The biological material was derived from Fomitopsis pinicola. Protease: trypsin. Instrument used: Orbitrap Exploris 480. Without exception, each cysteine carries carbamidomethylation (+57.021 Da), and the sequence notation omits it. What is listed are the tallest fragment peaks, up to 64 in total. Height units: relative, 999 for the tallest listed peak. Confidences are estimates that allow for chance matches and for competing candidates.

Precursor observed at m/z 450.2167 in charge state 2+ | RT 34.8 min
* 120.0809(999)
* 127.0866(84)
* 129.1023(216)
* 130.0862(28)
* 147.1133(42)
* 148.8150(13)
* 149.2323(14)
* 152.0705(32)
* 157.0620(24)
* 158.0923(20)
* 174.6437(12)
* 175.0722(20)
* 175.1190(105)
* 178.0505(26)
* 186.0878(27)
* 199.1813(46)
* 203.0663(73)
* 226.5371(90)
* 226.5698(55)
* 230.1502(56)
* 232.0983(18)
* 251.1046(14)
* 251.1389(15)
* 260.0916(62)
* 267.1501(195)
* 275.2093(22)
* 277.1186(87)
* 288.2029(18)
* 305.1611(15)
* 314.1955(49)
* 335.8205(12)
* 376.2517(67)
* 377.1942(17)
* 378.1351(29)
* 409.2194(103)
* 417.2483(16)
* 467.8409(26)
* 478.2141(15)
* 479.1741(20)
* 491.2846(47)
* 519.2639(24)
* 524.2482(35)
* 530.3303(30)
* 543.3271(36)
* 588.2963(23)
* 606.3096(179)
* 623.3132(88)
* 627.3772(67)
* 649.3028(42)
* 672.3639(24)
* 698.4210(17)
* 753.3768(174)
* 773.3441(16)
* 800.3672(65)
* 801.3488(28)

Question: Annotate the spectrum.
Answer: 175.1190 -> y1, 409.2194 -> y3, 524.2482 -> y4, 623.3132 -> y5, 277.1186 -> b2, 158.0923 -> y1-NH3, 120.0809 -> imm(F)

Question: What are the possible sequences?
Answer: EFVDFSR
How sure: good

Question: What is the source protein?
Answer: Terpenoid synthase (DAEQUDRAFT_754624, A0A165TGD3, Daedalea quercina), residues 178 to 184; the same sequence is also encoded elsewhere (other genes: 1).